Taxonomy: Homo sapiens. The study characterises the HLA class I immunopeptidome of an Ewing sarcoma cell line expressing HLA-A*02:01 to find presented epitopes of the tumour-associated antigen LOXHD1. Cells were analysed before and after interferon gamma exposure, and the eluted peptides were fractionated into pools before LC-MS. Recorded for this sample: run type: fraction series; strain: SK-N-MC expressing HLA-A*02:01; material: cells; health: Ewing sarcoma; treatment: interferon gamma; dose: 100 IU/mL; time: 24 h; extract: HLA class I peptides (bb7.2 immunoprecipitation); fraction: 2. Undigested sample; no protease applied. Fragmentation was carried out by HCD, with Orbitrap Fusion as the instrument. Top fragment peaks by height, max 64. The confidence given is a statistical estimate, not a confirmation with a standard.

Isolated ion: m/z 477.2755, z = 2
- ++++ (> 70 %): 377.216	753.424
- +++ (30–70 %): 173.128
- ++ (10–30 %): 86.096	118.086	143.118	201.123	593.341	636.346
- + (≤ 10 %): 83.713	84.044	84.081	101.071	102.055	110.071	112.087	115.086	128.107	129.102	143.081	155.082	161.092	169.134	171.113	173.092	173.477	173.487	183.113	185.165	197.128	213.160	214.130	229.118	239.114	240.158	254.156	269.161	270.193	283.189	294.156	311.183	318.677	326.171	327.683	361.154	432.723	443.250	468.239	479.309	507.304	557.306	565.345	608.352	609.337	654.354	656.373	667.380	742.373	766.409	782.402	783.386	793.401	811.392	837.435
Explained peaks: 118.086 = y1 +V | 443.250 = y4 +PVE | 656.373 = y6 +GR | 753.424 = y7 +P | 377.216 = y7(2+) | 201.123 = b2 +TV | 608.352 = b6 | 229.118 = y2-H2O | 183.113 = b2-H2O | 173.128 = a2 | 155.082 = int(PG) | 169.134 = int(VP-CO) | 197.128 = int(VP) | 214.130 = int(GR) | 311.183 = int(PGR) | 326.171 = int(PVE) | 507.304 = int(PGRPV) | 636.346 = int(PGRPVE) | 84.044 = E-H2O immonium | 102.055 = E immonium | 112.087 = R-NH3 immonium
Likeliest peptide: TVPGRPVEV [high, 99%]
Theoretical neutral mass: 952.5342 Da | Precursor mass error: +2.4 ppm | Share of listed intensity explained: 66% | Backbone bonds with an ion: 5 of 8 | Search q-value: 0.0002 | Order not fixed by the main ion series: T1-V2, G4-R5, V7-E8